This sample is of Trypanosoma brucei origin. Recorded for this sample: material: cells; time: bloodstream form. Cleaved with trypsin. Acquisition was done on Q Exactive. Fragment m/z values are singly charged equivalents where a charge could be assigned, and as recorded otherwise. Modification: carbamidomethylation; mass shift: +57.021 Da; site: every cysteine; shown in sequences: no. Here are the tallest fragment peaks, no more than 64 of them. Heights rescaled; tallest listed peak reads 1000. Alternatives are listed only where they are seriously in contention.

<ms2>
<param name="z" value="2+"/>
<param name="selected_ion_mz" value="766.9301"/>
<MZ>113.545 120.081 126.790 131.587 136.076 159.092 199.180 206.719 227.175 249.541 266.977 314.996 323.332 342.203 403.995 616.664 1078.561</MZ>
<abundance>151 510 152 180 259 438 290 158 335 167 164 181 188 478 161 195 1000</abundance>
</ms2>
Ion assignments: 1078.561 (y9), 227.175 (b2 +LL), 342.203 (b3 +D), 199.180 (a2), 120.081 (Imm-F)
Proposed peptides:
- LLDIGPNFDFILR [90%]
Elemental formula: C73H113N17O19; Theoretical neutral mass: 1531.8399 Da; Share of listed intensity explained: 52%; Backbone bonds with an ion: 3 of 12; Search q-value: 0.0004; From protein: Ribosome production factor 2 homolog (Tb07.8P12.350, Q57U27); Organism: Trypanosoma brucei